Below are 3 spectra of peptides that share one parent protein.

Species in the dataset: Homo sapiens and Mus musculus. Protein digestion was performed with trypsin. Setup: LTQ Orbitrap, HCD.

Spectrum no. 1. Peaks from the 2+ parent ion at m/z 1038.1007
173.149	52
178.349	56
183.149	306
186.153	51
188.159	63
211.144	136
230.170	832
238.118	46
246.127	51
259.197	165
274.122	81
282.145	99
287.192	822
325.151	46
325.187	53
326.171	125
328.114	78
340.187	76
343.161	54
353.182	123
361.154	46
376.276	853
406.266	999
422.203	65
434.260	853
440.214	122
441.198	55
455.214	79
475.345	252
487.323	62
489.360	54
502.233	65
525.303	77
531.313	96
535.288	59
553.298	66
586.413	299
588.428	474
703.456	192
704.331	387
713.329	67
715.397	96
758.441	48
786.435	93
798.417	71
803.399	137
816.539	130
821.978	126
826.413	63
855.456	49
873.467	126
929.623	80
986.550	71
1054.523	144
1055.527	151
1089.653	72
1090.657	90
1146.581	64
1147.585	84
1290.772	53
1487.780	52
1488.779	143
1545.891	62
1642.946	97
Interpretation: (+229.16)-GFPPSASLC(+57.02)LLDLVK(+229.16) - firm, 99%
Assigned peaks:
173.149	52	?
178.349	56	?
183.149	306	?
186.153	51	?
188.159	63	?
211.144	136	?
230.170	832	intact tag
238.118	46	?
246.127	51	int(LC(+57.02)-CO)
259.197	165	a1
274.122	81	int(LC(+57.02))
282.145	99	int(PPS)
287.192	822	b1
325.151	46	?
325.187	53	?
326.171	125	?
328.114	78	?
340.187	76	?
343.161	54	int(PSAS)
353.182	123	int(PPSA)
361.154	46	int(SLC(+57.02))
376.276	853	y1
406.266	999	a2
422.203	65	?
434.260	853	b2
440.214	122	int(PPSAS)
441.198	55	?
455.214	79	?
475.345	252	y2
487.323	62	?
489.360	54	?
502.233	65	int(C(+57.02)LLD)
525.303	77	?
531.313	96	b3
535.288	59	?
553.298	66	int(PPSASL)
586.413	299	?
588.428	474	y3
703.456	192	y4
704.331	387	?
713.329	67	?
715.397	96	b5
758.441	48	a6
786.435	93	b6
798.417	71	?
803.399	137	?
816.539	130	y5
821.978	126	?
826.413	63	?
855.456	49	b7-H2O
873.467	126	b7
929.623	80	y6
986.550	71	b8
1054.523	144	?
1055.527	151	?
1089.653	72	y7
1090.657	90	y7 isotope
1146.581	64	b9
1147.585	84	b9 isotope
1290.772	53	?
1487.780	52	b12
1488.779	143	?
1545.891	62	?
1642.946	97	?

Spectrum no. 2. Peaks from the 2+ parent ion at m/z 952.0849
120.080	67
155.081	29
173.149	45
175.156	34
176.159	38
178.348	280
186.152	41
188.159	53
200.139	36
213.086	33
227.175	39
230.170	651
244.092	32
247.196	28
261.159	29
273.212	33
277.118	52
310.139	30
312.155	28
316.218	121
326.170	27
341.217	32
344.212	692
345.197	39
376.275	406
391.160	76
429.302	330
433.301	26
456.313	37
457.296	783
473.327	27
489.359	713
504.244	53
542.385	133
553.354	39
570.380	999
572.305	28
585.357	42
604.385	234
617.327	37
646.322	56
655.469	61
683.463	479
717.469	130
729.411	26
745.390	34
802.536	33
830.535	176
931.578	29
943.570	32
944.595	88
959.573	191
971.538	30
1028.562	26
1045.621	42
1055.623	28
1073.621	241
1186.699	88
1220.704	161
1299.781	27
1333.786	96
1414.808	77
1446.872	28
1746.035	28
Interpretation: (+229.16)-NLLIFENLIDLK(+229.16) - firm, 99%
Assigned peaks:
120.080	67	F immonium
155.081	29	?
173.149	45	?
175.156	34	?
176.159	38	?
178.348	280	?
186.152	41	?
188.159	53	?
200.139	36	?
213.086	33	?
227.175	39	int(LL)
230.170	651	intact tag
244.092	32	int(EN)
247.196	28	?
261.159	29	int(IF)
273.212	33	?
277.118	52	int(FE)
310.139	30	?
312.155	28	?
316.218	121	a1
326.170	27	?
341.217	32	int(NLI)
344.212	692	b1
345.197	39	?
376.275	406	y1
391.160	76	int(FEN)
429.302	330	a2
433.301	26	?
456.313	37	?
457.296	783	b2
473.327	27	?
489.359	713	y2
504.244	53	int(IFEN)
542.385	133	a3
553.354	39	b3-NH3
570.380	999	b3
572.305	28	?
585.357	42	?
604.385	234	y3
617.327	37	?
646.322	56	?
655.469	61	a4
683.463	479	b4
717.469	130	y4
729.411	26	?
745.390	34	?
802.536	33	a5
830.535	176	b5
931.578	29	a6
943.570	32	precursor-NH3 2+
944.595	88	y6
959.573	191	b6
971.538	30	?
1028.562	26	?
1045.621	42	a7
1055.623	28	?
1073.621	241	b7
1186.699	88	b8
1220.704	161	y8
1299.781	27	b9
1333.786	96	y9
1414.808	77	b10
1446.872	28	y10
1746.035	28	?

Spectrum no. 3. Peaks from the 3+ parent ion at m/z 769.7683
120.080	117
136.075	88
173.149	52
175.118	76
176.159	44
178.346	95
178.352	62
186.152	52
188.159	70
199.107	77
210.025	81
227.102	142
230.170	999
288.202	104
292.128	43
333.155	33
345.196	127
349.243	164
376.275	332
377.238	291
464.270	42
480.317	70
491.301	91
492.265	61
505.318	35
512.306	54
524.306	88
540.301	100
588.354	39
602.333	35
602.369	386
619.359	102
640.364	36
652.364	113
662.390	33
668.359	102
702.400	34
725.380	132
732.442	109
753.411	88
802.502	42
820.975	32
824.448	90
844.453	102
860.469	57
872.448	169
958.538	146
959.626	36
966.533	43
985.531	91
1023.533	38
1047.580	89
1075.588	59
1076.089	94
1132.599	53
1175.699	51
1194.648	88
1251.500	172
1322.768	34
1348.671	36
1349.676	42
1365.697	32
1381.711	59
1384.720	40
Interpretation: (+229.16)-FYQGFLFSEK(+229.16)PEK(+229.16) - firm, 99%
Assigned peaks:
120.080	117	F immonium
136.075	88	Y immonium
173.149	52	?
175.118	76	?
176.159	44	?
178.346	95	?
178.352	62	?
186.152	52	?
188.159	70	?
199.107	77	?
210.025	81	?
227.102	142	?
230.170	999	intact tag
288.202	104	?
292.128	43	?
333.155	33	int(QGF)
345.196	127	?
349.243	164	a1
376.275	332	y1
377.238	291	b1
464.270	42	?
480.317	70	y4 2+
491.301	91	?
492.265	61	?
505.318	35	y2
512.306	54	a2
524.306	88	?
540.301	100	b2
588.354	39	y6 2+
602.333	35	?
602.369	386	y3
619.359	102	?
640.364	36	a3
652.364	113	?
662.390	33	?
668.359	102	b3
702.400	34	?
725.380	132	b4
732.442	109	?
753.411	88	?
802.502	42	?
820.975	32	?
824.448	90	?
844.453	102	a5
860.469	57	?
872.448	169	b5
958.538	146	?
959.626	36	y4
966.533	43	?
985.531	91	b6
1023.533	38	?
1047.580	89	?
1075.588	59	?
1076.089	94	?
1132.599	53	b7
1175.699	51	y6
1194.648	88	?
1251.500	172	?
1322.768	34	y7
1348.671	36	b9
1349.676	42	b9 isotope
1365.697	32	?
1381.711	59	?
1384.720	40	?

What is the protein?
DNA-dependent protein kinase catalytic subunit (PRKDC, P78527, Homo sapiens).